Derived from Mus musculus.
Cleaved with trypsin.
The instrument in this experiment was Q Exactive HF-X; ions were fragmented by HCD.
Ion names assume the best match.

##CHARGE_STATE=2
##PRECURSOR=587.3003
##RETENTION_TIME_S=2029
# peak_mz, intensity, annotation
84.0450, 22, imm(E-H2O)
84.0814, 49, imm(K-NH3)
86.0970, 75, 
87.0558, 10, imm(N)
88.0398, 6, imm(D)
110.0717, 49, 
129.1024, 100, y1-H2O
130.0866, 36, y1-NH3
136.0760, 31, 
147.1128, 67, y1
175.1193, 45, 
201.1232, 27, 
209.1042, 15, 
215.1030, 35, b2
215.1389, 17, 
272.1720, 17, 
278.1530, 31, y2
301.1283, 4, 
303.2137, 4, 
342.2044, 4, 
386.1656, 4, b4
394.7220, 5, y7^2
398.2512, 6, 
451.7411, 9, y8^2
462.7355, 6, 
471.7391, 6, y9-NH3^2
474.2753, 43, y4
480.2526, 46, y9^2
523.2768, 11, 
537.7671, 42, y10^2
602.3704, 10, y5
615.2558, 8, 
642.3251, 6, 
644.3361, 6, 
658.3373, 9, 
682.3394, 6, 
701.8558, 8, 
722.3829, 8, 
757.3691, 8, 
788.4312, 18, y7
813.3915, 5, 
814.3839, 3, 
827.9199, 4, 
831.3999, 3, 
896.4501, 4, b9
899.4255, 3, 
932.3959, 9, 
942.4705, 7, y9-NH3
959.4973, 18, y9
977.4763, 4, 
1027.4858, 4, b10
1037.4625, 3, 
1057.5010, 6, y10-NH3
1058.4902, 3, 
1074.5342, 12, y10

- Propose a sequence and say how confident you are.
  VDGNGEKPVMK - near certain

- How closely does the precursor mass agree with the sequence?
  Referenced to the computed m/z of 587.3003, the error is +0.1 ppm.